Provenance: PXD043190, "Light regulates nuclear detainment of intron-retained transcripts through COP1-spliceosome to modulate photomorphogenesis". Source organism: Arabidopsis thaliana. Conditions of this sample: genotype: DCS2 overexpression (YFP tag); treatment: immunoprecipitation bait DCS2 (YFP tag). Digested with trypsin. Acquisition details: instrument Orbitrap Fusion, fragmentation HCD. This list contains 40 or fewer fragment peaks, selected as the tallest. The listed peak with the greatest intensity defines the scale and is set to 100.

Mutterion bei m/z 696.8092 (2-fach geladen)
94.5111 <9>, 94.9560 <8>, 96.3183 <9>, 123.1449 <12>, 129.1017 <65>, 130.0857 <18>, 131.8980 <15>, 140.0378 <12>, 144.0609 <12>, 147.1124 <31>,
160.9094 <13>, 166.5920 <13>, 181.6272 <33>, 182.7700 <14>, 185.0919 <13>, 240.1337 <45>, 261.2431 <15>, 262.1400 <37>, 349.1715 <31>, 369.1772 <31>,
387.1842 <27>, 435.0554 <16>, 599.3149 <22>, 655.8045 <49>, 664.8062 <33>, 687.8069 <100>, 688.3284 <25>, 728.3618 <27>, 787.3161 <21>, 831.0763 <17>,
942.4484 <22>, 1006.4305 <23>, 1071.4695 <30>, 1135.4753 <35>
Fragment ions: 147.1124 is y1; 262.1400 is y2; 349.1715 is y3; 599.3149 is y5; 728.3618 is y6; 1006.4305 is y8; 1135.4753 is y9; 387.1842 is b3; 129.1017 is y1-H2O; 130.0857 is y1-NH3; 1071.4695 is y9-CH4SO; 240.1337 is b2-H2O; 369.1772 is b3-H2O; 664.8062 is precursor-CH4SO^2; 687.8069 is precursor-H2O^2
Possible sequences:
  EKEMM[Oxidation]EHLSDK	60%
  EKEM[Oxidation]MEHLSDK	40%
Same sequence; the site is what is uncertain.
Source protein: DEAD-box ATP-dependent RNA helicase 35 (RH35, Q9LU46)
Species: Arabidopsis thaliana
Measured neutral mass: 1391.604 Da